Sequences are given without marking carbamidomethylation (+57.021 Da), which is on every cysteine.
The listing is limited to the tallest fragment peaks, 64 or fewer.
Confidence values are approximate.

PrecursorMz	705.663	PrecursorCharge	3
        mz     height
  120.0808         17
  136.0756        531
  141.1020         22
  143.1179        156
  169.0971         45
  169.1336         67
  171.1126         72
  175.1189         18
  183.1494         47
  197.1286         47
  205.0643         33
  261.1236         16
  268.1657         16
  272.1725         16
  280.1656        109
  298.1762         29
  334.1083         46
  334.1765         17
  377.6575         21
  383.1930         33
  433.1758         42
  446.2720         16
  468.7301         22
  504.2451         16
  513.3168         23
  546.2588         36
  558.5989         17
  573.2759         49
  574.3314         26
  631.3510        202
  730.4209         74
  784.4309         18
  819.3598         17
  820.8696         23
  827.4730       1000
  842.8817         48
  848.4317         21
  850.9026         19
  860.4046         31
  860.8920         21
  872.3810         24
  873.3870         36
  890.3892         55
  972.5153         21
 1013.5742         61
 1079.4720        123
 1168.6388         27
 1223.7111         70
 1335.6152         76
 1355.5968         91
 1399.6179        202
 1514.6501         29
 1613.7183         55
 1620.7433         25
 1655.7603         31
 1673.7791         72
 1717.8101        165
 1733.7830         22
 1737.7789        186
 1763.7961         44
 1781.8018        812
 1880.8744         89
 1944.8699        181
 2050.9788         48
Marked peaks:
175.1189  y1 +R
272.1725  y2 +P
513.3168  y4 +LQ
848.4317  y7 +STM[Oxidation]
1399.6179  y12
1514.6501  y13 +D
1613.7183  y14 +V
842.8817  y15²⁺ +A
1781.8018  y16 +P
1944.8699  y17 +Y
171.1126  b2 +GI
334.1765  b3 +Y
1079.4720  b10
784.4309  y7-CH4SO
972.5153  y9-CH4SO
1335.6152  y12-CH4SO
1717.8101  y16-CH4SO
1763.7961  y16-H2O
1880.8744  y17-CH4SO
143.1179  a2
141.1020  internal PA-CO
169.0971  internal PA
261.1236  internal YP
268.1657  internal PAV
383.1930  internal PAVD
136.0756  Imm-Y
Peptide call: GIYPAVDPLDSTSTM[Oxidation]LQPR, carrying a calcium ion in place of two protons (+37.947 Da) at an undetermined site (90%)

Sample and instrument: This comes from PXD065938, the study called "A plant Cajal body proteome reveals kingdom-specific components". The sample under study is from Nicotiana benthamiana. The enzyme used for digestion was trypsin. These are deconvoluted peaks, so an ion of higher charge, the precursor included, can appear at its 1+ m/z.